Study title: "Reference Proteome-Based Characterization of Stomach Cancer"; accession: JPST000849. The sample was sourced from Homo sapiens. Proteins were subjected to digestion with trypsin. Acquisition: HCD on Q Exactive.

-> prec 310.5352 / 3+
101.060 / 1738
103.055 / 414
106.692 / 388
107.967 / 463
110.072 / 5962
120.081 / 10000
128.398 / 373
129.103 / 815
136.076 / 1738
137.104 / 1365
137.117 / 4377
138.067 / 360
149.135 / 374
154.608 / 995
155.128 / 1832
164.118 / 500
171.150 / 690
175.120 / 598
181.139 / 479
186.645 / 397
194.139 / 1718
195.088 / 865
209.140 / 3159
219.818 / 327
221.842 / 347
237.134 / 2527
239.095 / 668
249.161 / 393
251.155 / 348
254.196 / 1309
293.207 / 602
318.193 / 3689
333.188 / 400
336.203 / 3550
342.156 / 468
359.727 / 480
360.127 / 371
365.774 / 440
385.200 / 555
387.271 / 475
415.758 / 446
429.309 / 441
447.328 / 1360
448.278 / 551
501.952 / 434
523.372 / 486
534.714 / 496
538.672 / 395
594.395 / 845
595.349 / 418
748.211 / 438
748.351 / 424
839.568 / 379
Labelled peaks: 110.07: H immonium | 120.08: F immonium | 137.12: y1-H2O | 155.13: y1 | 194.14: internal GK[+8.0142] | 209.14: a2 | 237.13: b2 | 254.20: y2 | 293.21: internal GK[+8.0142]V | 318.19: b3-H2O | 336.20: b3 | 447.33: y4 | 594.40: y5
Assignment: HVVFGK[+8.0142]VK[+8.0142] (very high)
Mods: a heavy SILAC label on K6 and a heavy SILAC label on K8
Calculated mass: 928.5829 Da
Mass error: +0.9 ppm
Cleavages seen: 5 of 7
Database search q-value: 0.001
From protein: Peptidyl-prolyl cis-trans isomerase A (PPIA, P62937)
Residues: 126-133
Taxon: Homo sapiens
Stretches of unproven order: H1-V2, G5-K6